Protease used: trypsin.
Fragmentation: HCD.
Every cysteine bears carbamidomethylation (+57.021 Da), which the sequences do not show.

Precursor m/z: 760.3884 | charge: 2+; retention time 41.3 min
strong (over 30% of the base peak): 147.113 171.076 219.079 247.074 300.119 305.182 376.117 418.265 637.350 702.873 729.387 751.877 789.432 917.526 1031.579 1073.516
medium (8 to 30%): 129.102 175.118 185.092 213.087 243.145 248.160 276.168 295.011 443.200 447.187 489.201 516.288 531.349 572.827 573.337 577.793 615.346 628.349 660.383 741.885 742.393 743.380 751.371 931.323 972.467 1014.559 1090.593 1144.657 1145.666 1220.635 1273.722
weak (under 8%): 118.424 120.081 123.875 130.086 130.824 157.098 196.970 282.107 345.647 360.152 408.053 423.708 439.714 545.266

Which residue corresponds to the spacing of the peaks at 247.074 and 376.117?
The gap equals 129.043 and corresponds to glutamate (E), which has a residue mass of 129.043.

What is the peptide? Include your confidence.
N(deam)MEINKEELLGTK
Probability correct: 99%

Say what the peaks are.
129.102 y1-H2O+; 130.086 y1-NH3+; 147.113 y1+; 219.079 a2+; 243.145 internal NK; 247.074 b2+; 248.160 y2+; 305.182 y3+; 376.117 b3+; 418.265 y4+; 489.201 b4+; 516.288 y9++; 531.349 y5+; 572.827 y10++; 628.349 y11-H2O++; 637.350 y11++; 660.383 y6+; 702.873 y12++; 751.371 precursor-H2O++; 751.877 precursor-NH3++; 789.432 y7+; 917.526 y8+; 1031.579 y9+; 1144.657 y10+

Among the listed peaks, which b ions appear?
b2, b3 and b4.

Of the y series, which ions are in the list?
y1, y2, y3, y4, y5, y6, y7, y8, y9, y10, y11 and y12.

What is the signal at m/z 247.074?
m/z 247.074 corresponds to b2+, i.e. the first 2 residues (NM), charge 1+.

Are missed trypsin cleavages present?
No cut occurred after K6, so the count is 1.